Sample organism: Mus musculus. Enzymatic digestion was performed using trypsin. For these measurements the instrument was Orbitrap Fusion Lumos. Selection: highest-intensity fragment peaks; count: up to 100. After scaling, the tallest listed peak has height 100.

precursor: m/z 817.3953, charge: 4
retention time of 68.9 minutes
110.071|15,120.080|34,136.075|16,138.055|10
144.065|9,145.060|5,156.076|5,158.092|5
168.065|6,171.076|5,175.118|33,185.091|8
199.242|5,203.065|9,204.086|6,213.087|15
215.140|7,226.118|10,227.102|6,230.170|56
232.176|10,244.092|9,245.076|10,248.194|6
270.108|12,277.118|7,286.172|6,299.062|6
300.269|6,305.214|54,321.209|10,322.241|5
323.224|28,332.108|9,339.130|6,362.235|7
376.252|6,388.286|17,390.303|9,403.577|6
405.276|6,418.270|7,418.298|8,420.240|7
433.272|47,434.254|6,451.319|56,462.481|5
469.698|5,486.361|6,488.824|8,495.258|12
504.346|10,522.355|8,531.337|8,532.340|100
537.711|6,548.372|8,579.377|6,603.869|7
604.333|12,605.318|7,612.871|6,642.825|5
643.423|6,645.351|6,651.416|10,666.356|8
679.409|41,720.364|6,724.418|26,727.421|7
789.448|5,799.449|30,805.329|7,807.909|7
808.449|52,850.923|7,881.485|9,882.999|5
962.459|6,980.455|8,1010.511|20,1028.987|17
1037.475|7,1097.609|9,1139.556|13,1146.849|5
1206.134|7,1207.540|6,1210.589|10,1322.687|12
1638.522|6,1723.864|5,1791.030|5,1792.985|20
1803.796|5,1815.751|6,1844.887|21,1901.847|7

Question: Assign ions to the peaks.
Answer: 175.118 = y1; 418.270 = y4(2+); 604.333 = y7(2+); 1322.687 = y8; 850.923 = y11(2+); 1844.887 = y13; 980.455 = y14(2+); 1028.987 = y15(2+); 433.272 = b1; 532.340 = b2; 679.409 = b3; 808.449 = b4; 1010.511 = b6; 1139.556 = b7; 1210.589 = b8; 158.092 = y1-NH3; 405.276 = a1; 504.346 = a2; 651.416 = a3; 270.108 = PDG internal; 332.108 = ESD internal; 120.080 = F immonium; 136.075 = Y immonium; 305.214 = tag ion

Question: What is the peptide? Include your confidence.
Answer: [TMTpro]-QVFESDEAPDGSSYQDEQDDLK[TMTpro]R - near certain